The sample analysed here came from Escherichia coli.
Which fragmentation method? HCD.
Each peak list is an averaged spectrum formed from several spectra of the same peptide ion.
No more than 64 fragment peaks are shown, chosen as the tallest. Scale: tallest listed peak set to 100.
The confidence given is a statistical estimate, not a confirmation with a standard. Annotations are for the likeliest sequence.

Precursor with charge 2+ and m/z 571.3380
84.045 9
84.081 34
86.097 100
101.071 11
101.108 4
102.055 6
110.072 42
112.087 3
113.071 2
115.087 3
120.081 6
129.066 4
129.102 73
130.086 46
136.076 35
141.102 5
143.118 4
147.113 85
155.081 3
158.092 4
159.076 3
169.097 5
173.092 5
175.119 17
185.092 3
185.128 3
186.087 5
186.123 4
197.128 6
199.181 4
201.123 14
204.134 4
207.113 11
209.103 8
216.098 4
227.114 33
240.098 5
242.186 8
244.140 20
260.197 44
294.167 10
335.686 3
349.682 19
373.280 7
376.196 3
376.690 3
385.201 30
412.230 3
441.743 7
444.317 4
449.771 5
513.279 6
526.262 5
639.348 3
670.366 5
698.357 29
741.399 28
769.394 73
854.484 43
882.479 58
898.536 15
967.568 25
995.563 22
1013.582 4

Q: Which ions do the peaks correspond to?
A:
y1: 147.11
y2: 260.20
y3: 373.28
y4: 444.32
y9: 898.54
y9^2+: 449.77
b2: 244.14
b4: 412.23
b5: 513.28
b7: 698.36
b7^2+: 349.68
b8: 769.39
b8^2+: 385.20
b9: 882.48
b9^2+: 441.74
b10: 995.56
y1-H2O: 129.10
y1-NH3: 130.09
y2-H2O: 242.19
b2-NH3: 227.11
b8-H2O^2+: 376.20
b8-NH3^2+: 376.69
a7: 670.37
a8: 741.40
a9: 854.48
a10: 967.57
int(PA-CO): 141.10
int(AT-H2O): 155.08
int(GQ-CO): 158.09
int(TG): 159.08
int(PA): 169.10
int(AT): 173.09
int(AL): 185.13
int(GQ): 186.09
int(PATGQA): 526.26
imm Q-NH3: 84.05
imm K-NH3: 84.08
imm L/I: 86.10
imm Q: 101.07
imm K: 101.11
imm R-NH3: 112.09

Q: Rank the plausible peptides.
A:
* SRPATGQALLK [0.99]

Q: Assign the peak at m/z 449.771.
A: m/z 449.771 is y9^2+: the last 9 residues (PATGQALLK), charge 2+.

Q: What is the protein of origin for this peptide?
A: Disulfide-bond oxidoreductase YfcG (yfcG, P77526), residues 195 to 205.

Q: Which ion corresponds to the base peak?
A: m/z: 86.097 | Ion: imm L/I | Description: the immonium ion of leucine or isoleucine